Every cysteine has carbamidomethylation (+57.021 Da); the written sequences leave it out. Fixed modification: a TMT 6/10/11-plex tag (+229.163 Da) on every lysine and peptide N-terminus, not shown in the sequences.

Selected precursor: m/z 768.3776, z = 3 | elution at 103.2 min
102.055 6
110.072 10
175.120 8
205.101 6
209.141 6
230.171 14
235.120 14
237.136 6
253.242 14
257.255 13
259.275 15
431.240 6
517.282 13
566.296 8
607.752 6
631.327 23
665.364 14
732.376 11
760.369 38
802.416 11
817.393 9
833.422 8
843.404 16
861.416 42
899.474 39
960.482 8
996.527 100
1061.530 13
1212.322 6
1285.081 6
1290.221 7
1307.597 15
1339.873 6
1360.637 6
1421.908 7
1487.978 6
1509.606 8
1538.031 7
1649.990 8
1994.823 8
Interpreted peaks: y1 +R (175.12); y4 +YVE (566.30); y5 +V (665.36); y6 +H (802.42); y7 +P (899.47); y8 +P (996.53); b3 +TGE (517.28); b4 +N (631.33); b5 +E (760.37); b6 +T (861.42); b7 +V (960.48); b8 +T (1061.53); b10 +MD (1307.60); b6-H2O (843.40); a5 (732.38); a6 (833.42); int(HV-CO) (209.14); int(PH) (235.12); int(HV) (237.14); int(PPHV) (431.24); imm(E) (102.06); imm(H) (110.07); whole tag (230.17)
Peptide call: TGENETVTMDPPHVYVER (almost certain, 99%)
Modifications: only the fixed ones
Elemental formula: C96[13C]4H156N25[15N]O34S
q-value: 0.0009
Protein match: Nucleoside diphosphate kinase homolog 5 (MGAL_10B026190, A0A8B6DBB7)
Residues whose order the peaks leave open: T1-E3, M9-D10, Y15-E17

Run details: Sample from Mytilus galloprovincialis. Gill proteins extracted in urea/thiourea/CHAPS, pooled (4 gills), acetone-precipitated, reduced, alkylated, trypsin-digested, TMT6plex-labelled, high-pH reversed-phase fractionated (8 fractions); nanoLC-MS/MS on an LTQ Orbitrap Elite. Recorded for this sample: run type: fraction series; material: gills; mixed conditions: control, solvent control (acetone) and TDCPP 10 µg/L at 7 and 28 days; extract: high pH reversed-phase peptide fraction; fraction: fraction 1. The sample was digested using trypsin. Spectra were acquired on LTQ Orbitrap Elite.